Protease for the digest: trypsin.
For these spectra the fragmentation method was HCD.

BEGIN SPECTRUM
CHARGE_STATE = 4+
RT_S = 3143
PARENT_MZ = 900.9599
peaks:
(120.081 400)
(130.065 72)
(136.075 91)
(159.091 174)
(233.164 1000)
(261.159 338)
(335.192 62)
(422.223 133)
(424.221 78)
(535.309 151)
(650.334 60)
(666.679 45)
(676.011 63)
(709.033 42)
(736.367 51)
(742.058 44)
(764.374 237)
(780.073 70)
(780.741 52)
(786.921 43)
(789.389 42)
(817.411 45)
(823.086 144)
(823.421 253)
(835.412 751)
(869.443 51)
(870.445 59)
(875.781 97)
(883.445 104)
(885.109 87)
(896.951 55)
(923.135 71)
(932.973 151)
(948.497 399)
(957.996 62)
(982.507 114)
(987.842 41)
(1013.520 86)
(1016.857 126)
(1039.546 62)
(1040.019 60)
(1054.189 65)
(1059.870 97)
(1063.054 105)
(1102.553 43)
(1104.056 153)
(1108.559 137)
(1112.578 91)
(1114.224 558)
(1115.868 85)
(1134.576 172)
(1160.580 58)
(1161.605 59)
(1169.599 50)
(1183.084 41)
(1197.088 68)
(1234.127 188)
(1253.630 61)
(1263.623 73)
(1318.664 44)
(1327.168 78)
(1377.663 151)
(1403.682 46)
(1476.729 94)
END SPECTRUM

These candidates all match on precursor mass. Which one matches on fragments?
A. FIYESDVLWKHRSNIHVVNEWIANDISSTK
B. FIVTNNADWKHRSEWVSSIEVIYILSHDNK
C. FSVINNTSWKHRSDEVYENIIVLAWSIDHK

FIYESDVLWKHRSNIHVVNEWIANDISSTK (A). Count the b and y ions that match: 30 for A, 2 for B and 0 for C.

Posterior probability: 99%
Ion assignments:
- 120.08: imm. F
- 136.08: imm. Y
- 159.09: imm. W
- 233.16: a(2)+
- 261.16: b(2)+
- 335.19: y(3)+
- 422.22: y(4)+
- 424.22: b(3)+
- 535.31: y(5)+
- 650.33: y(6)+
- 676.01: b(16)+++
- 709.03: b(17)+++
- 742.06: b(18)+++
- 764.37: y(7)+
- 780.07: b(19)+++
- 817.41: y(8)-H2O+
- 823.09: b(20)+++
- 823.42: b(20)+++ M+1
- 835.41: y(8)+
- 885.11: b(21)+++
- 948.50: y(9)+
- 987.84: y(25)+++
- 1013.52: b(16)++
- 1016.86: y(26)+++
- 1059.87: y(27)+++
- 1063.05: b(17)++
- 1104.06: b(18)-NH3++
- 1112.58: b(18)++
- 1114.22: y(28)+++
- 1134.58: y(10)+
- 1160.58: y(20)++
- 1169.60: b(19)++
- 1234.13: b(20)++
- 1263.62: y(11)+
- 1318.66: b(21)-NH3++
- 1327.17: b(21)++
- 1377.66: y(12)+
- 1476.73: y(13)+